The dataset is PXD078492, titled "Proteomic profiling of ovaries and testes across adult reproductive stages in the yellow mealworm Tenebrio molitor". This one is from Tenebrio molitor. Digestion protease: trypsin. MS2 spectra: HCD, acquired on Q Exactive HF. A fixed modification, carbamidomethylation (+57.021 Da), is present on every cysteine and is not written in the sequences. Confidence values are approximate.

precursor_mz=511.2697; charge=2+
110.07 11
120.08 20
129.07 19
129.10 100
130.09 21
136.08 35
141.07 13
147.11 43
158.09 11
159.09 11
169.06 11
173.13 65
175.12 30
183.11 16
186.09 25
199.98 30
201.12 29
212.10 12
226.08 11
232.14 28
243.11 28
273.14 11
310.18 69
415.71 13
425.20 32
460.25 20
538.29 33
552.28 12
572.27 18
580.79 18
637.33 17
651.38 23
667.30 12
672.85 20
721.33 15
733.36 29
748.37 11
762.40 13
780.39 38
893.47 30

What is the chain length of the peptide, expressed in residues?
Residues: 9.

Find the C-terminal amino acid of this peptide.
It is lysine (K).

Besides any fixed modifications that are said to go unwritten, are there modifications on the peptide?
The answer is no.

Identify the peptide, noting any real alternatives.
AGNQLLDYK (firm, 99%)

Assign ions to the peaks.
129.07 → b2
129.10 → y1-H2O
130.09 → y1-NH3
136.08 → imm Y
147.11 → y1
226.08 → b3-NH3
243.11 → b3
310.18 → y2
425.20 → y3
538.29 → y4
651.38 → y5
762.40 → y6-NH3
893.47 → y7

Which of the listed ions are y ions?
y1, y2, y3, y4, y5 and y7.

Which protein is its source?
Catalase core domain-containing protein (GEV33_012579, A0A8J6H8U8), residues 6 to 14.

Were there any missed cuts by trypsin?
The peptide contains none.